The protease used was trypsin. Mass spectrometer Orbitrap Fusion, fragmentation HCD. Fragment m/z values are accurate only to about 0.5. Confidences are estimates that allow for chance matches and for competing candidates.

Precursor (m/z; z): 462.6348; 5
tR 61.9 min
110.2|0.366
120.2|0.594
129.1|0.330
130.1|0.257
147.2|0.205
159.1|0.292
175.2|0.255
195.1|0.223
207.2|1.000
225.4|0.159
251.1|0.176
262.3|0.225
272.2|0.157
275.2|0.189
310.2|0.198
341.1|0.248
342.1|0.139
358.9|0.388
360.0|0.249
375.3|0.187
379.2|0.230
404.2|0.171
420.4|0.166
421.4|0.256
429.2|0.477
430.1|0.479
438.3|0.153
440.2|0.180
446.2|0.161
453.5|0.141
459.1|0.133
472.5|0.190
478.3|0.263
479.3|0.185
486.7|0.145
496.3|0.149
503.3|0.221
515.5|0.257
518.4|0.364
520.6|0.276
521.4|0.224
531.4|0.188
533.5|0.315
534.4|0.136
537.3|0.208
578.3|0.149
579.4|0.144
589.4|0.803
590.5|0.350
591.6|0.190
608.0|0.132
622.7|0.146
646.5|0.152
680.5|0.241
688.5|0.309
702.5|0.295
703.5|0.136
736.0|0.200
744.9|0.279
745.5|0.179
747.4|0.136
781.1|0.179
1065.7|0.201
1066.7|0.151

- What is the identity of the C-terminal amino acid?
  Residue: arginine (R).

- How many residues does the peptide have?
  Its length is 20 residues.

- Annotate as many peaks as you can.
  y1 +R 175.2
y4 +TLE 518.4
y5 +A 589.4
y6 +I 702.5
y9 +PEH 1065.7
y9++ 533.5
y11+++ +HD 440.2
y13++ +WG 781.1
b4 438.3
b5 +V 537.3
b7++ +VL 375.3
b13++ 736.0
Imm-H 110.2
Imm-W 159.1
y5 13C 590.5
y6 13C 703.5
y9 13C 1066.7

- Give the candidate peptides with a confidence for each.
  1. NGHEVVLWGHDPEHIATLER, very high

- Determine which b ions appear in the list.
  b4, b5, b7 and b13.

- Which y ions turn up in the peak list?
  y1, y4, y5, y6, y9, y11 and y13.